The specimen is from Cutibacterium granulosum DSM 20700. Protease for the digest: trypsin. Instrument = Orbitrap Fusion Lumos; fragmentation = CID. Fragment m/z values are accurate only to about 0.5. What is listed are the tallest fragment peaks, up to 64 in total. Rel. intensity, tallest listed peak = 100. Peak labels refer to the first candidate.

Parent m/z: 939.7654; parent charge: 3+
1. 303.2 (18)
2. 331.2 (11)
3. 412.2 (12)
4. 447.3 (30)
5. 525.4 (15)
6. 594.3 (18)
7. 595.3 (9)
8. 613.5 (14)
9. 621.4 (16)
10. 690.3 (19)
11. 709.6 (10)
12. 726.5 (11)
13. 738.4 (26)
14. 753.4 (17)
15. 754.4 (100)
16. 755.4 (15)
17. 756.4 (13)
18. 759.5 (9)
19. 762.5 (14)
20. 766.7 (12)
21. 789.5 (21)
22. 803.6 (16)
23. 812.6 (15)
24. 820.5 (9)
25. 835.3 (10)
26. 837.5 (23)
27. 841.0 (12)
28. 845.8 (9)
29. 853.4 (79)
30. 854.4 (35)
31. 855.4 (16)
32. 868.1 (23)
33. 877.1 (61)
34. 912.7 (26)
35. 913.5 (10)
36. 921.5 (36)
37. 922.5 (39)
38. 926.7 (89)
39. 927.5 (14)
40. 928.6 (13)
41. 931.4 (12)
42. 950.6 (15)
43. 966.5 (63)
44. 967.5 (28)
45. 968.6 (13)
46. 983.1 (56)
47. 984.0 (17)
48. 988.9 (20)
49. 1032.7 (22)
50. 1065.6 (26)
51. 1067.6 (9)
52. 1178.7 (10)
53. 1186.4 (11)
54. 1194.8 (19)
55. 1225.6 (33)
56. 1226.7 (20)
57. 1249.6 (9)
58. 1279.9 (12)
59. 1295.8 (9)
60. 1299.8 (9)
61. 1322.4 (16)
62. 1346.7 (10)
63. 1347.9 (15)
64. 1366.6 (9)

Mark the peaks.
y_3 (303.2), y_5 (447.3), y_6 (594.3), y_7 (754.4), y_8 (853.4), y_9 (966.5), y_10 (1065.6), y_13 (1366.6), b_3 (412.2), b_4 (525.4), b_6 (753.4), b_10 (1225.6), b_10++ (613.5), b_12++ (726.5), b_14++ (812.6), b_15++ (877.1), b_16++ (926.7), b_17++ (983.1), b_18++ (1032.7), b_20++ (1186.4), b_24++ (1322.4), b_14-H2O++ (803.6), b_15-H2O++ (868.1), y_22-H2O++ or y_11 (1194.8), y_6 13C (595.3), y_7 13C (755.4), y_9 13C (967.5), b_10 13C (1226.7)

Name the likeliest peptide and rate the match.
[Gln->pyro-Glu]-QYHLVEYHGDPEATEVLVC[Carbamidomethyl]M[Oxidation]GSGAR [0.90]

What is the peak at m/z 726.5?
The identity of the m/z 726.5 peak is b_12++: the first 12 residues (QYHLVEYHGDPE), charge 2+.

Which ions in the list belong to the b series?
b3, b4, b6, b10, b12, b14, b15, b16, b17, b18, b20 and b24.

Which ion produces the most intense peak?
m/z 754.4, ion y_7, the last 7 residues (CMGSGAR), charge 1+.